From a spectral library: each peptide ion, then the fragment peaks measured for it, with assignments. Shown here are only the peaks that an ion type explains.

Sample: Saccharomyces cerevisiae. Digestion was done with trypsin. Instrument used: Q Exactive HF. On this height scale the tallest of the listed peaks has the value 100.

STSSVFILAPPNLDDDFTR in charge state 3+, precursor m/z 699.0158
[161.09,7.2] a2
[171.08,7.0] b2-18
[175.12,19.8] y1
[189.09,7.7] b2
[212.10,12.5] internal PN
[227.18,4.2] internal IL
[233.16,7.0] internal FI-28
[247.15,2.8] internal VF
[256.13,5.0] internal SSV-18
[258.11,4.1] b3-18
[261.16,7.5] internal FI
[266.15,3.5] internal APP
[274.14,4.6] internal SSV
[309.15,10.9] internal PPN
[334.17,3.7] internal SVF
[345.14,3.2] b4-18
[423.23,34.5] y3
[444.21,12.0] b5-18
[538.26,27.0] y4
[546.75,26.2] y9^2+
[595.28,100.0] y10^2+
[653.28,23.7] y5
[768.31,27.0] y6
[881.40,16.6] y7
[978.40,5.0] y8-17
[995.44,30.4] y8
[1003.54,4.6] b10
[1092.49,67.9] y9
[1171.54,4.3] y10-18
[1189.55,48.6] y10
[1260.57,5.8] y11
Confidence: confident

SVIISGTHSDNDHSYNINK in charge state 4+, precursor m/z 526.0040
[147.11,11.0] y1
[159.11,100.0] a2
[187.11,24.7] b2
[244.13,3.7] y2-17
[261.15,14.4] y2
[481.88,2.6] y12^3+
[488.28,2.8] y4
[563.58,3.4] y15^3+
[651.34,2.8] y5
[722.31,2.7] y12^2+
[738.38,4.3] y6
[772.83,3.2] y13^2+
[844.87,4.1] y15^2+
[875.43,2.7] y7
[1104.50,3.3] y9
[1306.55,2.7] y11
Confidence: confident

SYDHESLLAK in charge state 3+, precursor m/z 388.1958
[84.04,8.9] imm(E-18)
[84.08,40.4] imm(K-17)
[86.10,74.4] imm(L/I)
[88.04,4.8] imm(D)
[102.05,8.3] imm(E)
[110.07,24.1] imm(H)
[129.10,36.8] y1-18
[130.09,21.0] y1-17
[136.08,100.0] imm(Y)
[147.11,32.2] y1
[157.13,2.9] internal LA-28
[185.13,3.4] internal LA
[200.14,1.9] y2-18
[201.12,3.0] y2-17
[218.15,8.6] y2
[223.11,17.6] a2
[253.09,6.5] internal DH
[331.23,2.9] y3
[399.23,3.1] y7^2+
[660.39,2.4] y6
Confidence: confident

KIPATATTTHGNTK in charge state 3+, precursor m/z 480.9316
[101.11,3.2] a1
[110.07,36.1] imm(H)
[116.07,3.7] y2-17^2+
[129.10,100.0] y1-18
[130.09,13.9] y1-17
[147.11,18.1] y1
[173.09,4.3] y3-17^2+
[197.13,8.1] b4-17^2+
[224.18,3.3] b2-18
[242.19,3.6] b2
[252.13,3.7] internal PAT-18
[270.15,7.5] internal PAT
[419.23,6.6] y4
[516.26,3.6] y10^2+
[556.28,5.6] y5
[591.30,3.5] y12-18^2+
[600.30,3.3] y12^2+
[758.38,4.3] y7
[859.43,7.1] y8
[930.47,5.2] y9
[1031.51,7.2] y10
[1102.55,3.7] y11
Confidence: confident

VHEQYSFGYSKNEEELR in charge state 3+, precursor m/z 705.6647
[175.12,38.0] y1
[209.14,30.6] a2
[216.13,17.8] internal SK
[237.13,100.0] b2
[240.10,15.7] internal EQ-18
[258.11,20.2] internal EQ
[267.11,22.4] internal HE
[288.20,50.3] y2
[292.13,10.0] internal QY
[366.18,30.6] b3
[377.16,8.6] internal HEQ-18
[395.16,8.2] internal HEQ
[417.25,13.7] y3
[459.24,11.6] y7^2+
[494.24,11.1] b4
[502.75,8.0] y8^2+
[546.29,24.9] y4
[612.79,10.3] y10^2+
[657.30,13.4] b5
[672.64,16.7] y16^3+
[675.33,28.1] y5
[686.33,12.6] y11^2+
[726.32,7.5] b6-18
[729.84,13.6] y12^2+
[772.35,14.2] y6-17
[789.37,80.5] y6
[811.37,11.1] y13^2+
[866.41,7.1] y14-18^2+
[866.89,16.1] y14-17^2+
[917.47,31.2] y7
[939.93,17.4] y15^2+
[948.42,12.9] b8
[987.48,8.4] y8-17
[1004.50,56.6] y8
[1167.56,18.9] y9
[1224.58,43.3] y10
[1371.65,18.6] y11
[1458.68,18.8] y12
[1621.74,10.5] y13
Confidence: confident

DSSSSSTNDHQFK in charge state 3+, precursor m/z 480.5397
[101.07,15.2] imm(Q)
[110.07,51.4] imm(H)
[120.08,10.9] imm(F)
[129.10,83.6] y1-18
[130.09,34.3] y1-17
[147.11,49.9] y1
[175.07,100.0] a2
[185.06,28.6] b2-18
[203.07,23.9] b2
[272.09,11.5] b3-18
[294.18,11.9] y2
[405.21,10.4] y3-17
[422.24,9.3] y3
[445.21,17.0] y7^2+
[488.73,11.7] y8^2+
[532.24,11.5] y9^2+
[559.30,18.4] y4
[674.32,9.4] y5
[788.37,16.9] y6
[889.42,13.8] y7
[976.45,11.2] y8
[1063.48,7.2] y9
Confidence: confident